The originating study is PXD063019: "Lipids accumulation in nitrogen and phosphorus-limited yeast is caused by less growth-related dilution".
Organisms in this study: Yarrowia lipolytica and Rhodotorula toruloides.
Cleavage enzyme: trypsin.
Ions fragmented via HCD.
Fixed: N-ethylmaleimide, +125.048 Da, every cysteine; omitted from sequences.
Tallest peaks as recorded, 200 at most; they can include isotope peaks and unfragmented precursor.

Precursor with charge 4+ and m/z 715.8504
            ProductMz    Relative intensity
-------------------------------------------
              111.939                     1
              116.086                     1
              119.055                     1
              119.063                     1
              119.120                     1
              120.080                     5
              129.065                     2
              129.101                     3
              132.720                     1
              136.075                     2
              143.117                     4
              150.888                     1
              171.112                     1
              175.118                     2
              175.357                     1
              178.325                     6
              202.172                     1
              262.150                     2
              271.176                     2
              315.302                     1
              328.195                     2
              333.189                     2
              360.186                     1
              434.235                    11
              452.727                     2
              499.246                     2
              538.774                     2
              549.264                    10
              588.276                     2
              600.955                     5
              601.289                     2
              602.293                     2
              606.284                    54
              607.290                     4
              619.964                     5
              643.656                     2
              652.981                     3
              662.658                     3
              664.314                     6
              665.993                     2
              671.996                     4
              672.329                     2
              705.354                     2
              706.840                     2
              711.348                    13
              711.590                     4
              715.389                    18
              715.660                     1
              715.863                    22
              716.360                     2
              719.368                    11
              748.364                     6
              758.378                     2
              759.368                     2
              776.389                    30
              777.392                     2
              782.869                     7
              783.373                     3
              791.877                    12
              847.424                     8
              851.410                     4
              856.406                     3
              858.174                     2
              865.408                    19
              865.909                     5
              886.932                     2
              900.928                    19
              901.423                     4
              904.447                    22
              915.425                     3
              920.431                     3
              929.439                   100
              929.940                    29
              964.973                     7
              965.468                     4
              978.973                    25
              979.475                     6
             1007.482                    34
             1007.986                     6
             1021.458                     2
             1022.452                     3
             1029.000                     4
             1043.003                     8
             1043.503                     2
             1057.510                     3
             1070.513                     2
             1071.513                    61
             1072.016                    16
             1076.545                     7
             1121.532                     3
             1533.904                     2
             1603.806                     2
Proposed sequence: LIADRDDRDEQPASFAGVGAGLGDTASR
Assignment confidence: 99%
Calculated monoisotopic mass: 2859.3747 Da | Backbone bonds with an ion: 17 of 27 | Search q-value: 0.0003 | Residues the ladder does not order: L1-D9, E10-Q11, P12-A13
Peaks accounted for:
m/z 120.08: imm. F
m/z 129.07: int AG
m/z 143.12: int GL-CO
m/z 171.11: int GL
m/z 175.12: y(1)
m/z 262.15: y(2)
m/z 333.19: y(3)
m/z 360.19: y(7)^2+
m/z 434.24: y(4)
m/z 452.73: y(10)^2+
m/z 499.25: b(13)^3+
m/z 549.26: y(5)
m/z 588.28: y(6)-H2O
m/z 600.96: b(16)^3+
m/z 601.29: b(16)^3+ M+1
m/z 606.28: y(6)
m/z 607.29: y(6) M+1
m/z 619.96: b(17)^3+
m/z 652.98: b(18)^3+
m/z 664.31: b(11)^2+
m/z 672.00: b(19)^3+
m/z 672.33: b(19)^3+ M+1
m/z 711.35: precursor-H2O^4+
m/z 711.59: precursor-NH3^4+
m/z 719.37: y(7)
m/z 748.36: b(13)^2+
m/z 758.38: y(8)-H2O
m/z 759.37: y(8)-NH3
m/z 776.39: y(8)
m/z 777.39: y(8) M+1
m/z 782.87: b(14)-H2O^2+
m/z 783.37: b(14)-H2O^2+ M+1
m/z 791.88: b(14)^2+
m/z 847.42: y(9)
m/z 856.41: b(15)-H2O^2+
m/z 865.41: b(15)^2+
m/z 865.91: b(15)^2+ M+1
m/z 886.93: y(19)-H2O^2+
m/z 900.93: b(16)^2+
m/z 901.42: b(16)^2+ M+1
m/z 904.45: y(10)
m/z 920.43: b(17)-H2O^2+
m/z 929.44: b(17)^2+
m/z 929.94: b(17)^2+ M+1
m/z 978.97: b(18)^2+
m/z 979.48: b(18)^2+ M+1
m/z 1007.48: b(19)^2+
m/z 1007.99: b(19)^2+ M+1
m/z 1043.00: b(20)^2+
m/z 1043.50: b(20)^2+ M+1
m/z 1070.51: b(9)
m/z 1071.51: b(21)^2+
m/z 1072.02: b(21)^2+ M+1